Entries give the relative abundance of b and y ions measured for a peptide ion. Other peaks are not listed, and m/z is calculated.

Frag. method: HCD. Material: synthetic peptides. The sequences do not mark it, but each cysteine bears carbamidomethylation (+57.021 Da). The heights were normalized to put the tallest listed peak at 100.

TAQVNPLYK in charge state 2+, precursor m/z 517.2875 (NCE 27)
147.113=52 [y1], 173.092=100 [b2], 301.151=41 [b3], 310.176=22 [y2], 317.682=6 [y5++], 400.219=10 [b4], 431.245=71 [y7++], 466.764=22 [y8++], 514.262=11 [b5], 520.313=56 [y4]
611.315=4 [b6], 634.356=64 [y5], 724.399=5 [b7], 733.424=90 [y6], 861.483=97 [y7], 932.520=8 [y8]

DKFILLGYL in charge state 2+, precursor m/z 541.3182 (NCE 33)
132.102=100 [y1], 244.129=21 [b2], 295.165=72 [y2], 309.186=1 [b5++], 352.187=17 [y3], 365.729=1 [b6++], 391.198=26 [b3], 394.239=1 [b7++], 465.271=9 [y4], 504.282=40 [b4]
578.355=6 [y5], 617.366=37 [b5], 730.450=15 [b6], 787.471=43 [b7], 950.535=11 [b8]

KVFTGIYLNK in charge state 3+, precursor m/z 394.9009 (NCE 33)
147.113=71 [y1], 228.171=5 [b2], 261.156=100 [y2], 269.155=8 [y4++], 374.240=55 [y3], 375.239=17 [b3], 476.287=3 [b4], 533.308=45 [b5], 537.303=70 [y4], 646.392=13 [b6]
650.387=2 [y5], 707.409=2 [y6]

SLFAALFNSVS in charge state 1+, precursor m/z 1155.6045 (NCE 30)
201.123=22 [b2], 348.192=44 [b3], 419.229=51 [b4], 490.266=100 [b5], 603.350=37 [b6]

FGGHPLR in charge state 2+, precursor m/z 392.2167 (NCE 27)
175.119=17 [y1], 205.097=8 [b2], 261.661=29 [y4++], 262.119=2 [b3], 288.203=2 [y2], 290.172=19 [y5++], 318.682=66 [y6++], 385.256=100 [y3], 399.178=17 [b4], 522.315=11 [y4]
579.336=19 [y5], 636.358=43 [y6]

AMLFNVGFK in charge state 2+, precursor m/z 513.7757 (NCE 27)
147.113=4 [y1], 203.085=54 [b2], 294.181=3 [y2], 316.169=9 [b3], 351.203=11 [y3], 356.195=1 [y6++], 412.737=16 [y7++], 450.271=6 [y4], 463.237=1 [b4], 478.257=5 [y8++]
564.314=23 [y5], 577.280=1 [b5], 676.349=1 [b6], 711.382=67 [y6], 733.370=1 [b7], 824.466=100 [y7], 955.507=3 [y8]

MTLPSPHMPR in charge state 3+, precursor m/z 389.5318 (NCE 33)
175.119=58 [y1], 233.095=13 [b2], 270.639=52 [y4++], 272.172=18 [y2], 319.166=100 [y5++], 346.180=2 [b3], 362.682=13 [y6++], 403.212=34 [y3], 411.208=32 [y7++], 467.750=2 [y8++]
518.274=3 [y9++], 540.271=27 [y4], 637.324=66 [y5], 724.356=34 [y6], 821.409=61 [y7]

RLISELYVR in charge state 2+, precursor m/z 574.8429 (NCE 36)
175.119=100 [y1], 270.192=3 [b2], 274.187=8 [y2], 437.251=3 [y3], 470.309=2 [b4], 550.335=36 [y4], 599.351=56 [b5], 712.435=57 [b6], 766.409=37 [y6], 875.499=66 [b7]
879.493=48 [y7], 974.567=21 [b8], 992.578=53 [y8]